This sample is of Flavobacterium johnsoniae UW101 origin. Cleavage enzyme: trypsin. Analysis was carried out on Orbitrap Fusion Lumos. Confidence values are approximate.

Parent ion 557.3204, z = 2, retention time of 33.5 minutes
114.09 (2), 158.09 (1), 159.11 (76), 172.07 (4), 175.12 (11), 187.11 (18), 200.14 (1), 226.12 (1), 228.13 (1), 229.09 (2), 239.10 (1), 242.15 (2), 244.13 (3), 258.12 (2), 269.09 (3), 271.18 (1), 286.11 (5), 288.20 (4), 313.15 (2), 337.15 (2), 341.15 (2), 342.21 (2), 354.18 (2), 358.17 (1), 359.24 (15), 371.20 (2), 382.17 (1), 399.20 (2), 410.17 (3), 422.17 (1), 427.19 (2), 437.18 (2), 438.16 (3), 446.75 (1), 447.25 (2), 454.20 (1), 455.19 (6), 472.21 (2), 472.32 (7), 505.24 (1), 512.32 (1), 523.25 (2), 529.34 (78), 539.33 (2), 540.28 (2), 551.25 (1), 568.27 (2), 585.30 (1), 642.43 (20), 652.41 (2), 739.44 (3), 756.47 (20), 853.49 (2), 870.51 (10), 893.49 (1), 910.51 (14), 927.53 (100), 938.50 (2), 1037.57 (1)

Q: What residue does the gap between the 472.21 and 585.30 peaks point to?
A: The two peaks differ by 113.09; this matches leucine or isoleucine (L/I), residue mass 113.08.

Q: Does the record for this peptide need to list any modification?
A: No modifications to list.

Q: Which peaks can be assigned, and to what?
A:
m/z 158.09: y1-NH3
m/z 159.11: a2
m/z 172.07: GN internal
m/z 175.12: y1
m/z 187.11: b2
m/z 200.14: NI-CO internal
m/z 226.12: b3-H2O
m/z 228.13: NI internal
m/z 229.09: NN internal
m/z 242.15: GIA internal
m/z 244.13: b3
m/z 271.18: y2-NH3
m/z 286.11: GNN internal
m/z 288.20: y2
m/z 341.15: b4-NH3
m/z 342.21: y3-NH3
m/z 358.17: b4
m/z 359.24: y3
m/z 399.20: GNNI internal
m/z 454.20: b5-H2O
m/z 455.19: b5-NH3
m/z 472.21: b5
m/z 472.32: y4
m/z 512.32: y5-NH3
m/z 529.34: y5
m/z 568.27: b6-NH3
m/z 585.30: b6
m/z 642.43: y6
m/z 739.44: y7-NH3
m/z 756.47: y7
m/z 853.49: y8-NH3
m/z 870.51: y8
m/z 910.51: y9-NH3
m/z 927.53: y9

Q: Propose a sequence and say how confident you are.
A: {"SVGNNIGIAIR": "99%"}

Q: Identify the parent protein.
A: histidine kinase (Fjoh_3354, A5FEK4), residues 417 to 427.

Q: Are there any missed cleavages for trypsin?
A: Missed cleavages: none.

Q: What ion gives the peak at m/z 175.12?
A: At m/z 175.12 the ion is y1, which denotes the last residue (R), charge 1+.

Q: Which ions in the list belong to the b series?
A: b2, b3, b4, b5 and b6.